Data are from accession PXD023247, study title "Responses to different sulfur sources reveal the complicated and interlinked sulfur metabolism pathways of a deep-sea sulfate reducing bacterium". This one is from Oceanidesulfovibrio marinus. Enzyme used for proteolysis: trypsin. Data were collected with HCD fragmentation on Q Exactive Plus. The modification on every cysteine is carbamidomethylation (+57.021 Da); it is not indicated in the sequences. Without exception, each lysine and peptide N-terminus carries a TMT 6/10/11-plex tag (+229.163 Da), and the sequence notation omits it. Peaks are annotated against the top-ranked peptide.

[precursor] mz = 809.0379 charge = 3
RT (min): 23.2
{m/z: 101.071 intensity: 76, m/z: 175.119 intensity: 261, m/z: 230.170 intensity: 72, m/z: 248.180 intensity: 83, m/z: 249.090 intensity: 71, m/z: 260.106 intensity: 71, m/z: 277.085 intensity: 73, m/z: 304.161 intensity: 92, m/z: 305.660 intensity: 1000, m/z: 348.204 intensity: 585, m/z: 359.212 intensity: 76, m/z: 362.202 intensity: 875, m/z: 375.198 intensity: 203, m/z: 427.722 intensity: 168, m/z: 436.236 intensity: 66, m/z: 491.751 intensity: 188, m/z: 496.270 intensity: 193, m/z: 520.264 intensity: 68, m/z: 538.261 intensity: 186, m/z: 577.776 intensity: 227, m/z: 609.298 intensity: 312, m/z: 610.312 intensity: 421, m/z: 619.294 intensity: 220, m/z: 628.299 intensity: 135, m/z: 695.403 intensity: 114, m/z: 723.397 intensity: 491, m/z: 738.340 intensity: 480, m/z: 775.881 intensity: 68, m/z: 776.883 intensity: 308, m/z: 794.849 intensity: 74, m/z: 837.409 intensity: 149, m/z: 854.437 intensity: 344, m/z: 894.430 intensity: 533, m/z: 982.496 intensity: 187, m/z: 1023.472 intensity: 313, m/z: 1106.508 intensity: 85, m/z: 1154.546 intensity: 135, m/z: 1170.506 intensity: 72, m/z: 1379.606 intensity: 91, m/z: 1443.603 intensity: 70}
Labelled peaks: y1 at 175.119 | y2 at 304.161 | y3 at 375.198 | y4 at 538.261 | y5 at 609.298 | y6 at 738.340 | y7 at 837.409 | y8 at 894.430 | y9 at 1023.472 | y10 at 1170.506 | y13 at 1443.603 | b1 at 359.212 | b2 at 496.270 | b3 at 610.312 | b3^2+ at 305.660 | b4 at 723.397 | b4^2+ at 362.202 | b5 at 854.437 | b5^2+ at 427.722 | b6 at 982.496 | b6^2+ at 491.751 | b7^2+ at 520.264 | b8 at 1154.546 | b8^2+ at 577.776 | b9^2+ at 628.299 | b12^2+ at 794.849 | y10-CH4SO at 1106.508 | y13-CH4SO at 1379.606 | b9-H2O^2+ at 619.294 | a4 at 695.403 | internal TM[Oxidation] at 249.090 | internal MQ at 260.106 | internal M[Oxidation]E at 277.085 | Q immonium at 101.071 | whole tag at 230.170
Suggested sequence: EHNIMQGDTM[Oxidation]EGVEAYAER
How sure: very high, 99%
Theoretical neutral mass: 2424.0889 Da | Explained intensity: 88% | Bond coverage: 18 of 18 | Source protein: Nitroreductase domain-containing protein (DQK91_16410, A0A6P1ZDI9) | Position in protein: 105-123 | Protein's organism: Oceanidesulfovibrio marinus | Observed mass: 2424.092 Da | Stretches of unproven order: none